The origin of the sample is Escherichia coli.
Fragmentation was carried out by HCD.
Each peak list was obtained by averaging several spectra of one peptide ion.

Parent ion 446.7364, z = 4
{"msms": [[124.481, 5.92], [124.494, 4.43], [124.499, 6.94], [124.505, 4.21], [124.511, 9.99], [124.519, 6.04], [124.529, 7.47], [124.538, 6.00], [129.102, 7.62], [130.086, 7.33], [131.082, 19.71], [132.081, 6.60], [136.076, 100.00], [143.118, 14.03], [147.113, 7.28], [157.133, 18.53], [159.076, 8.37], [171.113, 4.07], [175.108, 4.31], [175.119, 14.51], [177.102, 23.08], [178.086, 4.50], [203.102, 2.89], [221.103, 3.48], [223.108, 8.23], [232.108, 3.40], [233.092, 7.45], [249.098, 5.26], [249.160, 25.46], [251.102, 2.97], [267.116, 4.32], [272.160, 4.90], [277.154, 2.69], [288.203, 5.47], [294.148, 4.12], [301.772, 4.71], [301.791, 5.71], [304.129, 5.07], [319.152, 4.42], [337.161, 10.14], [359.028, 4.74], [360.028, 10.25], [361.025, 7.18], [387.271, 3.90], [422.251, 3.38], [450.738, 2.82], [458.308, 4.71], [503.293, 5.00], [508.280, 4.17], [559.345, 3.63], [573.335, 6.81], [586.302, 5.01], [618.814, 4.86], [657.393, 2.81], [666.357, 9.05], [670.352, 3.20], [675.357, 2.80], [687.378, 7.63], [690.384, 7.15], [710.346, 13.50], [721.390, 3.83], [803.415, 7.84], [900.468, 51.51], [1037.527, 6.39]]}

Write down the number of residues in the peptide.
Residue count: 15.

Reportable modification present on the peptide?
No, nothing to report.

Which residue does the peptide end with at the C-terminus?
R (arginine).

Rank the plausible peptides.
LYSAIAQHPHYNTIR, firm

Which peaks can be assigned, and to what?
y1 at 175.119, y2 at 288.203, y4 at 503.293, y5 at 666.357, y6 at 803.415, y7 at 900.468, y7^2 at 450.738, y8 at 1037.527, y10^2 at 618.814, y11^2 at 675.357, b2 at 277.154, a2 at 249.160, SA-CO internal at 131.082, SA internal at 159.076, YS-CO internal at 223.108, YS-H2O internal at 233.092, YS internal at 251.102, SAI internal at 272.160, AQH internal at 337.161, imm. Y at 136.076